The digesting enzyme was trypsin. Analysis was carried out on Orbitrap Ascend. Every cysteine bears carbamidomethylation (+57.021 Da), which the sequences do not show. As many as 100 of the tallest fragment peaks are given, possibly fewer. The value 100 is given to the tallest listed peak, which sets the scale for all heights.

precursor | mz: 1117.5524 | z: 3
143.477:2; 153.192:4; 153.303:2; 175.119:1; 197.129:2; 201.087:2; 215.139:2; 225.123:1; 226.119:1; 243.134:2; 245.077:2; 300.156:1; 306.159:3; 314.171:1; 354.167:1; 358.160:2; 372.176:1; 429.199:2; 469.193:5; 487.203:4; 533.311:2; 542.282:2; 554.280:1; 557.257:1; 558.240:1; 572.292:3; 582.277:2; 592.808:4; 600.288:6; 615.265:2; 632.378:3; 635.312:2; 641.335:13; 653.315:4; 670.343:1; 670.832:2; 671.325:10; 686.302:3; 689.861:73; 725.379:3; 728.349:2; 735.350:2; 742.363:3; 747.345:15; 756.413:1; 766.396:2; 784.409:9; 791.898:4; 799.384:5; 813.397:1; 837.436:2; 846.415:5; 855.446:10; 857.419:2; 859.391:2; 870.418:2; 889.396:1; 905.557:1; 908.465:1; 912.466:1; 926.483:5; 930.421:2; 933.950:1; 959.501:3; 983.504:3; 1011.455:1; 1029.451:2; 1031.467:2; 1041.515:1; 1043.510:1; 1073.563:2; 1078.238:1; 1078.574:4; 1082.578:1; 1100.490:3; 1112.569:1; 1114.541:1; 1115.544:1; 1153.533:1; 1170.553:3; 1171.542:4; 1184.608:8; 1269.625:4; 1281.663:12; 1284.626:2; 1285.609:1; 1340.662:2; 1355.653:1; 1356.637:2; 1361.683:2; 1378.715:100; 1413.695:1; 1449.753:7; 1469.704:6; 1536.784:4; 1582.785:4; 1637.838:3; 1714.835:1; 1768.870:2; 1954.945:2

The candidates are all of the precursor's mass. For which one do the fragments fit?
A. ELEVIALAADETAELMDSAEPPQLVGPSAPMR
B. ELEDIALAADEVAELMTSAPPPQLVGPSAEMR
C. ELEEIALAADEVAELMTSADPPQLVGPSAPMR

ELEDIALAADEVAELMTSAPPPQLVGPSAEMR, labeled B.

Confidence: 0.99
Ion assignments: y1 (175.12), y2 (306.16), y7 (747.35), y8 (846.42), y9 (959.50), y11 (1184.61), y11(2+) (592.81), y12 (1281.66), y12(2+) (641.34), y13 (1378.72), y13(2+) (689.86), y14 (1449.75), y14(2+) (725.38), y15 (1536.78), y16 (1637.84), y17 (1768.87), b2 (243.13), b3 (372.18), b4 (487.20), b5 (600.29), b6 (671.33), b7 (784.41), b8 (855.45), b9 (926.48), b10 (1041.52), b11 (1170.55), b12 (1269.63), b13 (1340.66), b14 (1469.70), b15 (1582.79), y13-NH3 (1361.68), b2-H2O (225.12), b3-H2O (354.17), b4-H2O (469.19), b5-H2O (582.28), b6-H2O (653.32), b7-H2O (766.40), b8-H2O (837.44), b9-H2O (908.47), b19-H2O (1954.95), a2 (215.14), a5 (572.29), a7 (756.41), int(AE) (201.09), int(PQ) (226.12), int(ED) (245.08), int(DIA) (300.16), int(AEL) (314.17), int(LED) (358.16), int(EDIA) (429.20), int(PPPQL) (533.31), int(PPPQLV) (632.38)